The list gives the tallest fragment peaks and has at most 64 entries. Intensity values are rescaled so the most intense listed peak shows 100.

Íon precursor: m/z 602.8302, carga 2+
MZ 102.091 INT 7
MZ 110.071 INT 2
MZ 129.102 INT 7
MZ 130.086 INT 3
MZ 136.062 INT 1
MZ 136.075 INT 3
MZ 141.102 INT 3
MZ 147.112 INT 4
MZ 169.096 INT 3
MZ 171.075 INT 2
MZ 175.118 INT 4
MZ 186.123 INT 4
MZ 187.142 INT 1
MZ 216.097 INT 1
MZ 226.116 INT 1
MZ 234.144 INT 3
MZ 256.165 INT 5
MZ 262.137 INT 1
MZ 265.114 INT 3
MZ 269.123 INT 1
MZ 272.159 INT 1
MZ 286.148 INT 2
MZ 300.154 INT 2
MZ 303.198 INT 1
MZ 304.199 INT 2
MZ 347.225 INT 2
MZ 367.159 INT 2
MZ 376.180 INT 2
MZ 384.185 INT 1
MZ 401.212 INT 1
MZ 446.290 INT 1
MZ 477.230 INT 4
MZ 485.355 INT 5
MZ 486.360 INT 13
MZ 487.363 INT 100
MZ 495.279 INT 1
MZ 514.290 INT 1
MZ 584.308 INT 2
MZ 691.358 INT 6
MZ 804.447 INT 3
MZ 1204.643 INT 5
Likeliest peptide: TNK(+57.02)ITITNDK
ID confidence: low, 40%
Next best: none of these (low, 60%)
Measured neutral mass: 1203.646 Da
Assigned peaks:
147.11 → y1
262.14 → y2
376.18 → y3
477.23 → y4
691.36 → y6
804.45 → y7
495.28 → y8++
216.10 → b2
401.21 → b3
514.29 → b4
129.10 → y1-H2O
130.09 → y1-NH3
384.19 → b3-NH3
1204.64 → prec

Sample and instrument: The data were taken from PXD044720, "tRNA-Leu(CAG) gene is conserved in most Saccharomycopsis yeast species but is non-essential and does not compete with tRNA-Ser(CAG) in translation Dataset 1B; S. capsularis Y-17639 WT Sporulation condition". Sampled organism(s): Saccharomycopsis capsularis. Recorded for this sample: strain: Y-17639; genotype: wild type; material: cells; medium: YM agar; time: 24 days; condition: sporulation. Proteolysis was carried out with trypsin. Source instrument: Q Exactive. Fragment m/z values are singly charged equivalents where a charge could be assigned, and as recorded otherwise.